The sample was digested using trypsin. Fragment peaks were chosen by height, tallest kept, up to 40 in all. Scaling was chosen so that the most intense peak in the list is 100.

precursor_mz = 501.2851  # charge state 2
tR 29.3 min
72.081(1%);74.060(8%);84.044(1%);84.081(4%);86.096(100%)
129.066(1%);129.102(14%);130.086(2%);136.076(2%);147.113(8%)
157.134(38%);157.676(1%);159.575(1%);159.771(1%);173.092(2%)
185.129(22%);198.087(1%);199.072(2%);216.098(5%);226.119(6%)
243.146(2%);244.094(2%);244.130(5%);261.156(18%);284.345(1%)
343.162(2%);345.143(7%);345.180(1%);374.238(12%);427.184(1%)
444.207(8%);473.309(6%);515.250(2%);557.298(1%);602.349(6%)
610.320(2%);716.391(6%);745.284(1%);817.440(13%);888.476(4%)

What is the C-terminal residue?
K (lysine).

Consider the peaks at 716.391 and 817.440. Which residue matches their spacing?
Gap: 101.049 | Match: threonine (T) | Residue mass: 101.048

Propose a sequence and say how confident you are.
LATNEVINK
Conf.: very strong
Other possibilities: none found

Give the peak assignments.
Imm-V 72.081, Imm-T 74.060, Imm-E-H2O 84.044, Imm-K-NH3 84.081, Imm-L/I 86.096, y1-H2O 129.102, y1-NH3 130.086, y1 147.113, a2 157.134, int AT 173.092, b2 185.129, int TN-H2O 198.087, int TN 216.098, y2-H2O 243.146, int NE 244.094, y2-NH3 244.130, y2 261.156, int NEV 343.162, int TNE 345.143, y3 374.238, int TNEV 444.207, y4 473.309, y5 602.349, b6-H2O 610.320, y6 716.391, y7 817.440, y8 888.476

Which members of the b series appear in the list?
b2.